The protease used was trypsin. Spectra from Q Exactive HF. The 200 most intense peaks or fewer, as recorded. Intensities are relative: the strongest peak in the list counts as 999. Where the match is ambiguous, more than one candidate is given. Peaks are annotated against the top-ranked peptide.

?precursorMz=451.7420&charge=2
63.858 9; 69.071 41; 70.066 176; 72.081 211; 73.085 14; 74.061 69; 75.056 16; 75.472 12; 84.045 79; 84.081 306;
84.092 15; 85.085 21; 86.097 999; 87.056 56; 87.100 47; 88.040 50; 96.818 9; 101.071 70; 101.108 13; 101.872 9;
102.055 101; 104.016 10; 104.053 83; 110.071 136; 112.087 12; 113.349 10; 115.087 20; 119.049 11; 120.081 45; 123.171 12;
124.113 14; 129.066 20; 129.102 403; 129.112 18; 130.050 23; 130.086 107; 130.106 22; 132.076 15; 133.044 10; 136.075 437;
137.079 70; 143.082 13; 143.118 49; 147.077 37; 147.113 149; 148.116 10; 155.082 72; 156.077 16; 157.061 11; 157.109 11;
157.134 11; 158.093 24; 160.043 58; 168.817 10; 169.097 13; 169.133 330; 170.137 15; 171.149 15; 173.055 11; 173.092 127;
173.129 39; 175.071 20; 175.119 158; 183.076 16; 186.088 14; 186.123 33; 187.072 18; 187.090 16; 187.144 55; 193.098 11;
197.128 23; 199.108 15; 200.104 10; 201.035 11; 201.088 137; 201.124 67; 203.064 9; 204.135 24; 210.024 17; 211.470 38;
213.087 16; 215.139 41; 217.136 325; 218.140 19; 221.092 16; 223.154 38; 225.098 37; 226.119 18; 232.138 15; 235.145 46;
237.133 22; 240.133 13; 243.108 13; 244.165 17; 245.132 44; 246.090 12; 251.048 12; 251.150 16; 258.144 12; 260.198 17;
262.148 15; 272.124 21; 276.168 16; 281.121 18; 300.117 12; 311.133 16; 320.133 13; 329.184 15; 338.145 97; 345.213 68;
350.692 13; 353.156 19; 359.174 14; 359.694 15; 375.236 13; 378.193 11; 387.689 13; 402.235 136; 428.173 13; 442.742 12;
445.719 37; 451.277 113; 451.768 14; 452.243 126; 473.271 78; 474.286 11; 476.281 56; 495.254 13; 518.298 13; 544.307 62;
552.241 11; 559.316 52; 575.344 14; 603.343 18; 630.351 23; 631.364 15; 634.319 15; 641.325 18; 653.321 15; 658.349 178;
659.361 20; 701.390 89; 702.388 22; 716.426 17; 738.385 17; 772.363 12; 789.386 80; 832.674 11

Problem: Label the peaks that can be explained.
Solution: 86.097 = imm. L/I; 129.102 = y(1)-18; 217.136 = a(2); 84.081 = imm. K-17; 658.349 = y(7); 70.066 = imm. P; 147.113 = y(1); 402.235 = y(4); 130.086 = y(1)-17; 104.053 = imm. M; 789.386 = y(8); 473.271 = y(5); 74.061 = imm. T; 345.213 = y(3); 544.307 = y(6); 87.056 = imm. N; 87.100 = imm. L/I iso1; 245.132 = b(2); 85.085 = imm. K-17 iso1; 218.140 = a(2) iso1; 226.119 = internal AGP; 641.325 = y(7)-17; 359.174 = b(3); 101.108 = imm. K; 772.363 = y(8)-17; 148.116 = y(1) iso1; 200.104 = internal AAG

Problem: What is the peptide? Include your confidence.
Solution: IMNAAGPTK
Probability correct: 99%
Other candidates: none in contention

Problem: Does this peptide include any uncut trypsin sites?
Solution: Missed cleavages: none.

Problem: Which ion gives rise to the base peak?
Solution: Ion: imm. L/I. m/z: 86.097. Corresponds to the immonium ion of leucine or isoleucine.

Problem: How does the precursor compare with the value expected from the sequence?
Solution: Error +0.3 ppm vs. calculated m/z 451.7418.